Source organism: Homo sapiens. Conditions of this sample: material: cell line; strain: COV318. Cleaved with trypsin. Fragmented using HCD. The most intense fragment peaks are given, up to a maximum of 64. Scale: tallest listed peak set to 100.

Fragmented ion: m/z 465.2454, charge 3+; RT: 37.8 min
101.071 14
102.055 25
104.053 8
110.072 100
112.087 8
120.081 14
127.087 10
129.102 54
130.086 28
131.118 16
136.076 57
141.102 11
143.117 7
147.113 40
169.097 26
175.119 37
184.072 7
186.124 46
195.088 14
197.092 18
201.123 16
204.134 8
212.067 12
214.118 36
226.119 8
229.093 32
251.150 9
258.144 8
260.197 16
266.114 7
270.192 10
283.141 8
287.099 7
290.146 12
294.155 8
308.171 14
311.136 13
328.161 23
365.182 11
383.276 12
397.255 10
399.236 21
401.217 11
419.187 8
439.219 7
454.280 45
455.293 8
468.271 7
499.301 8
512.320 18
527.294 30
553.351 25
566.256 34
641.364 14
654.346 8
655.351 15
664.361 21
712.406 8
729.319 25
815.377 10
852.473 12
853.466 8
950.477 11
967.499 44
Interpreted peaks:
101.07  Imm-Q
110.07  Imm-H
129.10  y1-H2O
130.09  y1-NH3
147.11  y1
186.12  a2
197.09  b2-NH3
214.12  b2
260.20  y2
287.10  N(deam)GN internal
294.16  VGH internal
308.17  GHL internal
311.14  b3-NH3
328.16  b3
397.26  y3
454.28  y4
553.35  y5
852.47  y8
950.48  y9-NH3
967.50  y9
Shortlist:
1. VNNVN(deam)GNQVGHLK	0.80
2. VNNVNGN(deam)QVGHLK	0.10
3. VNNVNGNQ(deam)VGHLK	0.05
Taxon: Homo sapiens; Precursor neutral mass: 1392.714 Da